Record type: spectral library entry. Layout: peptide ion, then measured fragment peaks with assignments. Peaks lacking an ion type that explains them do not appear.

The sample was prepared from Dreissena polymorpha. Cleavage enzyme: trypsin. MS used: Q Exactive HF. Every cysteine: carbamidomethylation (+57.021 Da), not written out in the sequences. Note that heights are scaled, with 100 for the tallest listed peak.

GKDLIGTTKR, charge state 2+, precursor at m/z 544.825
[84.082,26] = imm(K-NH3)
[175.118,17] = y1
[186.124,17] = b2
[301.151,32] = b3
[414.236,24] = b4
[562.333,100] = y5
[675.416,76] = y6
[788.500,19] = y7
[903.523,30] = y8
Estimated probability: 0.99

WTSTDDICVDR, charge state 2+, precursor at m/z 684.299
[159.091,100] = imm(W)
[175.119,63] = y1
[260.139,18] = a2
[273.119,5] = y2-NH3
[288.134,12] = b2
[290.144,5] = y2
[332.106,7] = int(TDD)
[389.212,5] = y3
[549.246,37] = y4
[662.329,40] = y5
[777.355,32] = y6
[892.372,26] = y7
[993.422,22] = y8
[1080.463,82] = y9
[1181.508,32] = y10
Estimated probability: 0.99

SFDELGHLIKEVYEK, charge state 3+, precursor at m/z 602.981
[129.102,19] = y1-H2O
[130.087,9] = y1-NH3
[136.076,12] = imm(Y)
[147.113,13] = y1
[167.093,2] = int(GH-CO)
[195.087,6] = int(GH)
[207.113,100] = a2
[217.082,5] = int(DE-CO)
[235.106,12] = b2
[245.076,9] = int(DE)
[251.149,2] = int(HL)
[258.144,9] = y2-H2O
[263.103,2] = int(FD)
[276.155,6] = y2
[293.113,2] = int(YE)
[308.171,7] = int(LGH)
[350.135,5] = b3
[439.217,12] = y3
[520.282,1] = y4-H2O
[538.286,4] = y4
[579.829,4] = y9²⁺
[608.336,8] = y10²⁺
[664.884,4] = y11²⁺
[667.325,4] = y5
[720.401,3] = y12-H2O²⁺
[720.901,5] = y12-NH3²⁺
[778.408,6] = y6-NH3
[786.919,13] = y13²⁺
[795.428,9] = y6
[899.425,10] = b8
[908.499,8] = y7
[1021.599,9] = y8
[1215.666,2] = y10
Estimated probability: 0.99

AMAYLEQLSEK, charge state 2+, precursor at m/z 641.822
[101.071,6] = imm(Q)
[102.055,2] = imm(E)
[104.053,8] = imm(M)
[129.102,29] = y1-H2O
[130.086,6] = y1-NH3
[136.076,44] = imm(Y)
[147.113,16] = y1
[175.090,100] = a2
[201.123,2] = int(LS)
[203.085,96] = b2
[207.113,29] = int(AY-CO)
[215.138,3] = int(LE-CO)
[235.107,18] = int(AY)
[240.097,6] = int(EQ-H2O)
[243.133,6] = int(LE)
[249.159,10] = int(YL-CO)
[258.108,11] = int(EQ)
[258.144,7] = y2-H2O
[274.122,41] = b3
[276.155,6] = y2
[277.154,6] = int(YL)
[348.191,9] = int(AYL)
[353.179,3] = int(LEQ-H2O)
[363.186,31] = y3
[366.146,6] = int(MAY)
[371.192,14] = int(LEQ)
[406.197,2] = int(YLE)
[476.272,18] = y4
[477.235,2] = int(AYLE)
[586.317,6] = y5-H2O
[587.305,10] = y5-NH3
[604.331,14] = y5
[715.365,9] = y6-H2O
[716.353,2] = y6-NH3
[733.372,36] = y6
[846.456,46] = y7
[1009.518,30] = y8
[1080.557,39] = y9
Estimated probability: 0.99

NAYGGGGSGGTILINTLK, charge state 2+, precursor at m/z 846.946
[129.102,23] = y1-H2O
[136.076,100] = imm(Y)
[147.113,17] = y1
[158.092,56] = a2
[186.087,56] = b2
[198.087,7] = int(NT-H2O)
[216.098,12] = int(NT)
[331.139,14] = b3-H2O
[332.124,6] = b3-NH3
[349.150,50] = b3
[361.244,13] = y3
[475.287,46] = y4
[588.373,26] = y5
[701.458,32] = y6
[814.542,13] = y7
[915.582,6] = y8
[972.612,6] = y9
[1029.636,27] = y10
[1116.661,17] = y11
[1173.689,6] = y12
[1230.705,15] = y13
[1287.717,31] = y14
[1344.743,58] = y15
Estimated probability: 0.99